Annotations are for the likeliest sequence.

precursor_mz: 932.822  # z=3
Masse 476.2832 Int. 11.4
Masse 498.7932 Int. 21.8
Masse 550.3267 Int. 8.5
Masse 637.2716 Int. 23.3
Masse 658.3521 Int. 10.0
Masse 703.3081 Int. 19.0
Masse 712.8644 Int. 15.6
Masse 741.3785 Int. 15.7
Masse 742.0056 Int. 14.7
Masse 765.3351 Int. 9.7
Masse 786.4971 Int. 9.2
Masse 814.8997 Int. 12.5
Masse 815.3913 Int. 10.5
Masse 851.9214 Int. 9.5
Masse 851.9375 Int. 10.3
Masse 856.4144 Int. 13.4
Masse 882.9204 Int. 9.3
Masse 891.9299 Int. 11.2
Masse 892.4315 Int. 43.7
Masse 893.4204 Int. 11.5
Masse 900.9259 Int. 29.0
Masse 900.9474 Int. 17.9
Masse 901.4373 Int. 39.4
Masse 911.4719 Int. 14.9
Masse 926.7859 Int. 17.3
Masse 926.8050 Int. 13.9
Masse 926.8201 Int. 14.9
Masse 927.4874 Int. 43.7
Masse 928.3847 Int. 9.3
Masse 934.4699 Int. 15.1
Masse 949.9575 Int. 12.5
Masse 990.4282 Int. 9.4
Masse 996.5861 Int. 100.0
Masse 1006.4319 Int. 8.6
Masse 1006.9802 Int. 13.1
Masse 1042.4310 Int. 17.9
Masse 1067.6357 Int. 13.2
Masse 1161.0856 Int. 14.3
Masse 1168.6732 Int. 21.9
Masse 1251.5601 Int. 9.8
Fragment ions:
  476.2832 y4
  498.7932 y9^2+
  550.3267 b5
  658.3521 y12^2+
  712.8644 b13^2+
  741.3785 b14^2+
  814.8997 b15^2+
  851.9375 y16^2+
  856.4144 b16-18^2+
  891.9299 b17-18^2+
  892.4315 b17-17^2+
  900.9259 b17^2+
  926.8201 prec-18^3+
  996.5861 y9
  1067.6357 y10
  1161.0856 b22^2+
  1168.6732 y11
Best match: LSHVIQDTSLC(+57.02)GLGM(+15.99)TAPNPVLSTLR [fairly confident, 90%]
Modifications: carbamidomethylation on C11 and oxidation on M15
Calculated monoisotopic mass: 2795.4310 Da
Share of listed intensity explained: 51%
Bond coverage: 8 of 25
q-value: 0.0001
Observed mass: 2795.444 Da
Order not shown by the fragments: L1-I5, Q6-L10, C11-L13, P18-L22, S23-R26

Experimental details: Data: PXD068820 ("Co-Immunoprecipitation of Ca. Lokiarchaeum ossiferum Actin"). The sample was taken from Candidatus Lokiarchaeum ossiferum. Experimental condition: material: formaldehyde-crosslinked cell lysate; treatment: anti-Lokiactin antibody pull-down; extract: immunoprecipitation, on-bead digest. For digestion, trypsin was used. Instrument = timsTOF HT.